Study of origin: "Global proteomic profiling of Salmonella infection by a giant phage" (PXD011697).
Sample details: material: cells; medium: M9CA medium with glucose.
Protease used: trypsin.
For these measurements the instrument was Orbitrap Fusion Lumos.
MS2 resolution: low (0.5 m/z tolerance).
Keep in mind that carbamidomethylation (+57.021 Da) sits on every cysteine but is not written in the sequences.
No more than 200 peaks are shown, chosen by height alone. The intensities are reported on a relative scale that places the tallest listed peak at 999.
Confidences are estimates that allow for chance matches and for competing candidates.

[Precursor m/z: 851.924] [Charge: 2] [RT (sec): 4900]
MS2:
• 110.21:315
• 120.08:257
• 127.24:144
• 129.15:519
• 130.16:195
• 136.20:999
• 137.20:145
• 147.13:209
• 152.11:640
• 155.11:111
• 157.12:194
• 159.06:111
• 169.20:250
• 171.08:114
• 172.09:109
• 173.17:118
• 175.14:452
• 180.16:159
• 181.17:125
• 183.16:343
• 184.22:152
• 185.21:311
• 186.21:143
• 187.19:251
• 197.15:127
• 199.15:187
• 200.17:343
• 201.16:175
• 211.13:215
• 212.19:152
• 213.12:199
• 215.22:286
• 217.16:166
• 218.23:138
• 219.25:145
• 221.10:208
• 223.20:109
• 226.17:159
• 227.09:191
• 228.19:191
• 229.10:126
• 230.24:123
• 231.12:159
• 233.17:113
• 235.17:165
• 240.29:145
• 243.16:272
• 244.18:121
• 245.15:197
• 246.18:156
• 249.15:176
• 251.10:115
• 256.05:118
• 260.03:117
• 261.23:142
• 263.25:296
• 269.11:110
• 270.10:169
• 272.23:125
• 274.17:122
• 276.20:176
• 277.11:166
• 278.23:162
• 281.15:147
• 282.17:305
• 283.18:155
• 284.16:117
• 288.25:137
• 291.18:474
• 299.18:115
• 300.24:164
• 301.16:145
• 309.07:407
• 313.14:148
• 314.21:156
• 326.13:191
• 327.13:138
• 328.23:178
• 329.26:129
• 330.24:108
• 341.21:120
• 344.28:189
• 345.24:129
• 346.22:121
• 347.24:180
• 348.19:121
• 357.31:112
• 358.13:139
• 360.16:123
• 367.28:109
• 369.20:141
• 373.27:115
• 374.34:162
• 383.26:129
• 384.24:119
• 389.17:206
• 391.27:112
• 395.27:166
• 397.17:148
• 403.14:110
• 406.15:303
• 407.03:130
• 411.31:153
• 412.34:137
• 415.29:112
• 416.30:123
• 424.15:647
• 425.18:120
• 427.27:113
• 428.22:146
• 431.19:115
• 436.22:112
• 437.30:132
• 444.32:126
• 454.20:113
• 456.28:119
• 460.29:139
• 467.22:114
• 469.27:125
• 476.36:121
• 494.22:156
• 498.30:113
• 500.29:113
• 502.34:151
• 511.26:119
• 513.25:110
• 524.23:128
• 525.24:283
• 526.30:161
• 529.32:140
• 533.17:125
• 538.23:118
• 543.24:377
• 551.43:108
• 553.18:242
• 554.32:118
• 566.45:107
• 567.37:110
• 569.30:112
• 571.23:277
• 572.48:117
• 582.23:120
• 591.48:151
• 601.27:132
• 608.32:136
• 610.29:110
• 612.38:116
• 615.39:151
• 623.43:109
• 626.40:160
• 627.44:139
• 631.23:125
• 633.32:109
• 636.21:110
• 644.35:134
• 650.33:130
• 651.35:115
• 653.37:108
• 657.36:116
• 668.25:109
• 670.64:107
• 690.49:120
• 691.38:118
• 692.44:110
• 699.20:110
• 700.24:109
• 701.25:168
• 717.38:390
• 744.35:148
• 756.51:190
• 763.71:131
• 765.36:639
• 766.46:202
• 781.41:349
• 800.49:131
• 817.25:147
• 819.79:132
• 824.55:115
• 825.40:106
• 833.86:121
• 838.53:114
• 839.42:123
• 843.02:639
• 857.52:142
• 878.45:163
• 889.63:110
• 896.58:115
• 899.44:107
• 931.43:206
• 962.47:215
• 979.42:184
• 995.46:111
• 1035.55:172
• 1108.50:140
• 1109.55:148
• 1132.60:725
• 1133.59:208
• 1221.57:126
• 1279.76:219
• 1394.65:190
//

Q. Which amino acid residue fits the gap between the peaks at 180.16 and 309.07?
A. The distance between the peaks is 128.91, which fits the residue mass of glutamate (E), 129.04.

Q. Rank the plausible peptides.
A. (ac)-HEDFPYQEILLTR (confidence 85%); else anything else (confidence 15%)

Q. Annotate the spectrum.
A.
| m/z | ion |
|---|---|
| 110.21 | imm. H |
| 120.08 | imm. F |
| 136.20 | imm. Y |
| 152.11 | a1+ |
| 157.12 | y1-H2O+ |
| 175.14 | y1+ |
| 180.16 | b1+ |
| 276.20 | y2+ |
| 281.15 | a2+ |
| 291.18 | b2-H2O+ |
| 309.07 | b2+ |
| 389.17 | y3+ |
| 406.15 | b3-H2O+ |
| 424.15 | b3+ |
| 425.18 | b3+ isotope |
| 502.34 | y4+ |
| 543.24 | a4+ |
| 553.18 | b4-H2O+ |
| 554.32 | b4-H2O+ isotope |
| 571.23 | b4+ |
| 615.39 | y5+ |
| 668.25 | b5+ |
| 843.02 | parent-H2O++ |
| 1035.55 | y8+ |
| 1132.60 | y9+ |
| 1133.59 | y9+ isotope |
| 1279.76 | y10+ |
| 1394.65 | y11+ |

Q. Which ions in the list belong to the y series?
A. y1, y2, y3, y4, y5, y8, y9, y10 and y11.

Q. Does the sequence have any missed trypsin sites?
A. None present.

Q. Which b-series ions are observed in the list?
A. b1, b2, b3, b4 and b5.

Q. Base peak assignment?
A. m/z 136.20 is assigned as imm. Y, that is, the immonium ion of tyrosine.